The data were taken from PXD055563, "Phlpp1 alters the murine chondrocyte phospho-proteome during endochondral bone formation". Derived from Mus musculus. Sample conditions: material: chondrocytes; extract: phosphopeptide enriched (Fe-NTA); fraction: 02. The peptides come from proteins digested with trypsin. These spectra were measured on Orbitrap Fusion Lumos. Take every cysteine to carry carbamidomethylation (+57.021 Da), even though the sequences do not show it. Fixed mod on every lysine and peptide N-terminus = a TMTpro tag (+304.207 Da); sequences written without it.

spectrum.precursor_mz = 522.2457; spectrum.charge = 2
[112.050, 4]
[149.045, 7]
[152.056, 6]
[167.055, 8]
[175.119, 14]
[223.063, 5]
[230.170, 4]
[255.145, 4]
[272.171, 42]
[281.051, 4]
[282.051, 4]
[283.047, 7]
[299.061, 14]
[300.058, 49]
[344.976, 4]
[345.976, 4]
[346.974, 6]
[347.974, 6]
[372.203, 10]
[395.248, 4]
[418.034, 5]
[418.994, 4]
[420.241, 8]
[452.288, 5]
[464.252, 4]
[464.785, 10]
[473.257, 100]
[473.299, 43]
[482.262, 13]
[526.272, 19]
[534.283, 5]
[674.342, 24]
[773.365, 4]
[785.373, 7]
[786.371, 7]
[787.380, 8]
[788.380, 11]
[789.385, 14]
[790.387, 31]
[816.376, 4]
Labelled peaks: 175.119 (y1 +R), 272.171 (y2 +P), 420.241 (b1 +D), 534.283 (b3 +GG), 255.145 (y2-NH3), 526.272 (y6-H3PO4), 674.342 (b5-H3PO4), 473.257 (precursor-H3PO4++)
Ranked matches:
1. DGGAS[Phospho]PR 95%
PTMs: phosphorylation on S5
Formula: C33[13C]7H68N11[15N]2O17P
Calculated monoisotopic mass: 1042.4769 Da
Matched intensity: 41%
Protein match: Histone RNA hairpin-binding protein (Slbp, P97440)
Measured neutral mass: 1042.477 Da